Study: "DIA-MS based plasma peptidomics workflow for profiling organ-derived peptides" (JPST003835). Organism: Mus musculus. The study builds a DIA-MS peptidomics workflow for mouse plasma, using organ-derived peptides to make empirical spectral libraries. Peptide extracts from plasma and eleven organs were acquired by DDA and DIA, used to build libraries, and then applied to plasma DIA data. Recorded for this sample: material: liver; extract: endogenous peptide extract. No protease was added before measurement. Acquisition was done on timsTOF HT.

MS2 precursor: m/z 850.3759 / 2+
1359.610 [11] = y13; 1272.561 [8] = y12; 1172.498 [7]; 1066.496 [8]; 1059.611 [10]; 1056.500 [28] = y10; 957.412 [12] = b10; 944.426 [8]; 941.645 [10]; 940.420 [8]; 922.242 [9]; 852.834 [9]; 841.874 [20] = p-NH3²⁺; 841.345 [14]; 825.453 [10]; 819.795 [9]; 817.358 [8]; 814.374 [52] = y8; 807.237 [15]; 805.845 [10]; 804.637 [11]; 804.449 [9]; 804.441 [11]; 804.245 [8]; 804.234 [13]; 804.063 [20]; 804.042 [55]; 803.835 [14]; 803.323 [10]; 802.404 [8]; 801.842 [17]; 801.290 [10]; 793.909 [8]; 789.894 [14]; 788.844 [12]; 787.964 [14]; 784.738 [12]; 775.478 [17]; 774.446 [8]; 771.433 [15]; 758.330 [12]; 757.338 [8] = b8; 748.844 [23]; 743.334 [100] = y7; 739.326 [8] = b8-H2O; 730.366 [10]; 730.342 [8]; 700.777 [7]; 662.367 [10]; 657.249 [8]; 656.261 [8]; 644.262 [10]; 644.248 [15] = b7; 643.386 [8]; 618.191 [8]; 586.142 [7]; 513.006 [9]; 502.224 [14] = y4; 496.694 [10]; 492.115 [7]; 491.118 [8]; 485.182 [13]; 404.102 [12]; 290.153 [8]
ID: GPGESSELEAPGSPDDR, fairly confident, 90%
Error: +2.3 ppm
Bonds covered: 7 of 16
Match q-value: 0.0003